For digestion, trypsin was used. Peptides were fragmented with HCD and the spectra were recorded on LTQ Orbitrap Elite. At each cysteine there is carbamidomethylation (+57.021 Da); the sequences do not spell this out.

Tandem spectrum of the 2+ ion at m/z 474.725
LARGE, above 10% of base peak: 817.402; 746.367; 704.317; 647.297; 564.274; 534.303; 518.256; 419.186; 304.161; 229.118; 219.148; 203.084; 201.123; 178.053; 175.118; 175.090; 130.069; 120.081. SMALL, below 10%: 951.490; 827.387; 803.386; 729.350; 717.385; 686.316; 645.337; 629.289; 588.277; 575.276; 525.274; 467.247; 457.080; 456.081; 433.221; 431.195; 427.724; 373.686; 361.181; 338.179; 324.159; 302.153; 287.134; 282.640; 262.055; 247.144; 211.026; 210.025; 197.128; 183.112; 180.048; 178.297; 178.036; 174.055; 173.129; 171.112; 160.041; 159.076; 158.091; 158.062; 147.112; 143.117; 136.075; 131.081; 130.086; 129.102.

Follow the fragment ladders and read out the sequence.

Precursor record: m/z 474.725 | charge 2+ | neutral mass 947.435 Da.

We read the y series from the C-terminus, starting from water plus a proton (19.018):
y1 175.118: +156.100 = R
y? 518.256: +343.138 = a stretch that the mass alone does not identify
y? 647.297: +129.041 = E
y? 746.367: +99.070 = V
y? 817.402: +71.035 = A
Going from the last y ion to the whole peptide (MH+): 131.04 = M

b-ion ladder, read starting at the N-terminus, from a single proton (1.007):
b2 203.084: +202.077 = a gap consistent with A + M, or D + S, or T + T
b3 302.153: +99.069 = V
b4 431.195: +129.042 = E

These singly charged ions give only part of the sequence: MAVE(343.138 Da)R.

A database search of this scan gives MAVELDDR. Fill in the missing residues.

LDD accounts for the 343.138 gap (calc. 343.138).
The peptide's calculated mass is 947.438 Da.

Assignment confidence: 99%
Identified fragments: y(1) 175.12; y(4) 518.26; y(5) 647.30; y(6) 746.37; y(6)++ 373.69; y(7) 817.40; b(2) 203.08; b(3) 302.15; b(4) 431.20; y(1)-NH3 158.09; y(5)-H2O 629.29; a(2) 175.09; AV-CO internal 143.12; AV internal 171.11; VE-CO internal 201.12; VE internal 229.12